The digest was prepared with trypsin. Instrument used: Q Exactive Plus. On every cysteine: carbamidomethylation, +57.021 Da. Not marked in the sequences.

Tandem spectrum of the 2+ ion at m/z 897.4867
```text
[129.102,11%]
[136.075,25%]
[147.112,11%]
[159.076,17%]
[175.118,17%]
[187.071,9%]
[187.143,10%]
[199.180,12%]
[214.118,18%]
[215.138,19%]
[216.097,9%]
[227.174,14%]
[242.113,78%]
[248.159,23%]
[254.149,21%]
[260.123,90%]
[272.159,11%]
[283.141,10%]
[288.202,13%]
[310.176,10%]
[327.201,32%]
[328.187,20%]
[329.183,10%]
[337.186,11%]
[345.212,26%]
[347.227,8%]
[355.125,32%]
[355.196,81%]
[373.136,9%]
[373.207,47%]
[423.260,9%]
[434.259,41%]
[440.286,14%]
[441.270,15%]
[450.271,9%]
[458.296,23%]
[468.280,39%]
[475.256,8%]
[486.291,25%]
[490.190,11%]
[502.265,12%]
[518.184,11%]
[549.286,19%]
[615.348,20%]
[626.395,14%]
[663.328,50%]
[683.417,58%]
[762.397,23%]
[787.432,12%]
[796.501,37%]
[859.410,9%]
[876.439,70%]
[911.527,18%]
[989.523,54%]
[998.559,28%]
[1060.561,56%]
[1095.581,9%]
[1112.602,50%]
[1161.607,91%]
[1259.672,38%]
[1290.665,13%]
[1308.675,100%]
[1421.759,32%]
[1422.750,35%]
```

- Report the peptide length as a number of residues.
  It has 17 residues.

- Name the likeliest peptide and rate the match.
  1. TGTLLFTAINVNDSVTK, secure, 99%

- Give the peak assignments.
  147.11 = y1, 248.16 = y2, 347.23 = y3, 434.26 = y4, 549.29 = y5, 663.33 = y6, 762.40 = y7, 876.44 = y8, 989.52 = y9, 1060.56 = y10, 1161.61 = y11, 1308.68 = y12, 1421.76 = y13, 159.08 = b2, 260.12 = b3, 373.21 = b4, 486.29 = b5, 129.10 = y1-H2O, 859.41 = y8-NH3, 1290.67 = y12-H2O, 242.11 = b3-H2O, 355.20 = b4-H2O, 468.28 = b5-H2O, 615.35 = b6-H2O, 787.43 = b8-H2O, 345.21 = a4, 458.30 = a5, 187.14 = internal TL-CO, 199.18 = internal LL-CO, 214.12 = internal NV, 215.14 = internal TL, 227.17 = internal LL, 254.15 = internal GTL-H2O, 272.16 = internal GTL, 327.20 = internal INV, 1422.75 = y13 iso1

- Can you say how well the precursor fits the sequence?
  +1.0 ppm, based on a calculated m/z of 897.4858.

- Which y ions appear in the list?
  y1, y2, y3, y4, y5, y6, y7, y8, y9, y10, y11, y12 and y13.

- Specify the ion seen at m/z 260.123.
  The ion at m/z 260.123 is b3, corresponding to the first 3 residues (TGT), charge 1+.